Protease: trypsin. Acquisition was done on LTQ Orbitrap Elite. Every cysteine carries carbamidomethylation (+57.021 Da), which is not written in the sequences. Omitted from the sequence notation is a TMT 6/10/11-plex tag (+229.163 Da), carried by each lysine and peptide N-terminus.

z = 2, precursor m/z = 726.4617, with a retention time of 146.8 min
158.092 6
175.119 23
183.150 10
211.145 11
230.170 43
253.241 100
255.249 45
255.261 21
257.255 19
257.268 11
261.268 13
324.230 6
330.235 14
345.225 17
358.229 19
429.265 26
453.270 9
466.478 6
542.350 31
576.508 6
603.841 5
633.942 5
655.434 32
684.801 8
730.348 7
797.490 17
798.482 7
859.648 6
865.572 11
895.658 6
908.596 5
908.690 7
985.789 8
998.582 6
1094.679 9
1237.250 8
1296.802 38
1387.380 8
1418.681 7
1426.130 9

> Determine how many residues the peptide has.
The peptide has 11 residues.

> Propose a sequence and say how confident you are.
QALIPIIEAVR
Estimated confidence: 0.99

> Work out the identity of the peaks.
| m/z | ion |
|---|---|
| 230.170 | whole tag |
| 655.434 | b4 |
| 542.350 | b3 |
| 429.265 | b2 |
| 175.119 | y1 |
| 358.229 | b1 |
| 797.490 | y7 |
| 345.225 | y3 |
| 330.235 | a1 |
| 865.572 | b6 |
| 453.270 | internal PIIE |
| 158.092 | y1-17 |
| 324.230 | internal LIP |

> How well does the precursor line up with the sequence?
The mass error is +1.0 ppm, as the calculated m/z is 726.4610.